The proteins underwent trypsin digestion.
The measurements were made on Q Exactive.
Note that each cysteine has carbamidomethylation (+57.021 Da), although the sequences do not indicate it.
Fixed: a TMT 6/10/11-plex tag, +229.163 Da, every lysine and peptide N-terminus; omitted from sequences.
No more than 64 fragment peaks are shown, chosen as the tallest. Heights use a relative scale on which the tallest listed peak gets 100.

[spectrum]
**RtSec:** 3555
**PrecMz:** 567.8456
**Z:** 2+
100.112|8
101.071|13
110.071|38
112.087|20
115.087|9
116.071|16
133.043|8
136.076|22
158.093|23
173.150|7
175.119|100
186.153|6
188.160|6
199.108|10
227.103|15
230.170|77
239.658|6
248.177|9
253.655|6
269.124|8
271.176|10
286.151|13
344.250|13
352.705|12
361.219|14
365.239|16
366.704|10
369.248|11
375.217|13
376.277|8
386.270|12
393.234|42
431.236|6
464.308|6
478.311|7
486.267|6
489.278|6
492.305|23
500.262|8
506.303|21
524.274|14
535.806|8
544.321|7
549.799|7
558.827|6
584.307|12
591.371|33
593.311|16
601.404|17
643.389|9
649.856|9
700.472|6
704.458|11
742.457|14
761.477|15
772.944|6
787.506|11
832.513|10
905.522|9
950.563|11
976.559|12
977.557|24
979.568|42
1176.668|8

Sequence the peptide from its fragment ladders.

The precursor sits at m/z 567.8456 with charge 2+, so the neutral mass is 1133.677 Da.

In the y series, reading runs from the C-terminus and begins at water plus a proton (19.018):
y1 175.119: +156.101 = R
y? 431.236: +256.117 = a mass that would fit Q + Q
y? 544.321: +113.085 = L/I
y? 643.389: +99.068 = V
y? 742.457: +99.068 = V
Beyond the last y ion, up to the whole peptide (MH+): 392.23 = Y with the terminal +229.16

b series, N-terminal end first, starting from the mass of a proton (1.007):
b1 393.234: +392.227 = Y with the terminal +229.16
b2 492.305: +99.071 = V
b3 591.371: +99.066 = V
b4 704.458: +113.087 = L/I
b5 761.477: +57.019 = G
b6 832.513: +71.036 = A
Delta (MH+ - H2O - last b): 284.16 = tentatively Q + R, order unknown

Between the cleavages of b 832.513 and y 175.119, by the precursor mass: 128.06 = Q

The matched peptide is YVVIGAQR, calculated mass 1133.676 Da. The masses do not tell L from I, so that choice is not read from the ladders.

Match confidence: secure
Interpreted peaks: 101.071 is imm Q; 112.087 is imm R-NH3; 136.076 is imm Y; 158.093 is y(1)-NH3+; 175.119 is y(1)+; 230.170 is intact tag; 286.151 is y(2)-NH3+; 365.239 is a(1)+; 369.248 is VVIG internal; 393.234 is b(1)+; 431.236 is y(4)+; 464.308 is a(2)+; 492.305 is b(2)+; 544.321 is y(5)+; 591.371 is b(3)+; 643.389 is y(6)+; 704.458 is b(4)+; 742.457 is y(7)+; 761.477 is b(5)+; 832.513 is b(6)+